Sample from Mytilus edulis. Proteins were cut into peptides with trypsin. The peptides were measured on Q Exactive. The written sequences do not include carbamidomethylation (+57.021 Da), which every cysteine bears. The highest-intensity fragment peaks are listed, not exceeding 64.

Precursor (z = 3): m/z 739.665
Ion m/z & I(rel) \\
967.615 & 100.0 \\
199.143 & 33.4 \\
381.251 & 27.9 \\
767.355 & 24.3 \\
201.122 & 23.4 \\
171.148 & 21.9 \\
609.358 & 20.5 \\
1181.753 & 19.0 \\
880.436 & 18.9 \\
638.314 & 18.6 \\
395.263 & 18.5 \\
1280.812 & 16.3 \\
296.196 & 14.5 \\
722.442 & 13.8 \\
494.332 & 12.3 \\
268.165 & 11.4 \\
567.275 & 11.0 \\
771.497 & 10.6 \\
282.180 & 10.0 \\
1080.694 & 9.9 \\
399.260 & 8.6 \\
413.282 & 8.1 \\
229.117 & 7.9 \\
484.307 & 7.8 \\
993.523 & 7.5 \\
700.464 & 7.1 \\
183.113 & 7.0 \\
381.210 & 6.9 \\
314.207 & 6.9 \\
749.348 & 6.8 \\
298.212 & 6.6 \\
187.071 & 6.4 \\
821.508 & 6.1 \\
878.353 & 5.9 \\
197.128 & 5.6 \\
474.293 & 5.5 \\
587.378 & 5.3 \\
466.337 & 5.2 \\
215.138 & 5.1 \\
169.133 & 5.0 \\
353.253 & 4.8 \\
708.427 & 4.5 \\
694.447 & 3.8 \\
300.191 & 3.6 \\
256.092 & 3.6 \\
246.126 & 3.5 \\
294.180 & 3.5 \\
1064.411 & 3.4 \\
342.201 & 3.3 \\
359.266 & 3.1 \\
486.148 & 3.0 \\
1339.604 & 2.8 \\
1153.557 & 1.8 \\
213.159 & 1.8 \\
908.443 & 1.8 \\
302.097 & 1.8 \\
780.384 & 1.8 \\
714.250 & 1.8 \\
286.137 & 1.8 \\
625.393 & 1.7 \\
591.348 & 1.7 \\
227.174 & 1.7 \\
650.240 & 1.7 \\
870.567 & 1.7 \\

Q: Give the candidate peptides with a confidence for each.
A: DLGEDSNFGECLIEAGESFK, 90%

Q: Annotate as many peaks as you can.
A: 767.355 is y7, 201.122 is a2, 880.436 is y8, 638.314 is y6, 567.275 is y5, 229.117 is b2, 993.523 is y9, 381.210 is y3, 749.348 is y7-H2O, 878.353 is b8, 294.180 is y2, 1064.411 is b10, 1339.604 is y12, 1153.557 is y10, 302.097 is GED internal, 714.250 is b7-NH3, 286.137 is b3

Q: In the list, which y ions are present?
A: y2, y3, y5, y6, y7, y8, y9, y10 and y12.

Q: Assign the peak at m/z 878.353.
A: m/z 878.353 is b8: the first 8 residues (DLGEDSNF), charge 1+.

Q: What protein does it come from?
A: SH3GL (MEDL_37061, A0A8S3STT7), residues 103 to 122; it is shared, with other genes numbering 1.